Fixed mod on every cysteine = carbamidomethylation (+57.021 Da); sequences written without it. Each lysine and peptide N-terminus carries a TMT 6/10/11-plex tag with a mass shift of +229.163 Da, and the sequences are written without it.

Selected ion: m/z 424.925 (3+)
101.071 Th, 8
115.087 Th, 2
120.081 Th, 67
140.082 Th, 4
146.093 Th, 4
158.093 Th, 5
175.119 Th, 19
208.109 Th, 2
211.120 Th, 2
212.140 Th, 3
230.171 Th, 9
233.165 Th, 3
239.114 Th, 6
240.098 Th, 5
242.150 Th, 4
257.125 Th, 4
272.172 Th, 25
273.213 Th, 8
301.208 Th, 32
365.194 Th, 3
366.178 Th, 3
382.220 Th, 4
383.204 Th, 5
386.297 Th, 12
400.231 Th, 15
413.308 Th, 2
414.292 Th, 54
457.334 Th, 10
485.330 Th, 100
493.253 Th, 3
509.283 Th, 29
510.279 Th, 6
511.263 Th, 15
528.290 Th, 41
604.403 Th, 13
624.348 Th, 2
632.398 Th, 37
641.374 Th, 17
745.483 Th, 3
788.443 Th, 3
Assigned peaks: {"immonium Q": 101.07, "immonium F": 120.08, "y1-NH3": 158.09, "y1": 175.12, "tag ion": 230.17, "int. LQ": 242.15, "int. QQ": 257.13, "y2": 272.17, "a1": 273.21, "b1": 301.21, "y3-H2O": 382.22, "y3-NH3": 383.20, "a2": 386.30, "y3": 400.23, "b2": 414.29, "a3": 457.33, "b3": 485.33, "y4-H2O": 510.28, "y4-NH3": 511.26, "y4": 528.29, "a4": 604.40, "y5-NH3": 624.35, "b4": 632.40, "y5": 641.37, "b5": 745.48, "y6": 788.44}
Assignment: AIAFLQQPR
Probability correct: 0.99
Elemental formula: C56[13C]4H98N15[15N]O14; Calculated mass: 1271.7553 Da; Intensity explained: 88%; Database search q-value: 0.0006; Source protein: Trifunctional purine biosynthetic protein adenosine-3 (GART, P22102); Residues: 425-433; Protein's organism: Homo sapiens; Observed mass: 1271.753 Da; Order not fixed by the main ion series: none

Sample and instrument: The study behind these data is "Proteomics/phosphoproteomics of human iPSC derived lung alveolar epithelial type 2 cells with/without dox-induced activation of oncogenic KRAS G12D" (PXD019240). Taxonomy: Homo sapiens. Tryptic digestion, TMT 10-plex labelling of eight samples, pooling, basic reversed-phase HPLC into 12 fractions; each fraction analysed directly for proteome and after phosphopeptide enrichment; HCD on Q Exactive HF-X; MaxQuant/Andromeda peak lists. The sample: strain: iPSC line with NKX2-1 GFP and SFTPC tdTomato reporters; material: iPSC-derived alveolar epithelial type 2 cells; genotype: doxycycline-inducible KRAS G12D in AAVS1; extract: whole proteome; tmt mix: doxycycline vs vehicle. Protease used: trypsin. The measurements were made on Q Exactive HF-X. Where isotope peaks gave a fragment's charge, it was converted to its singly charged m/z.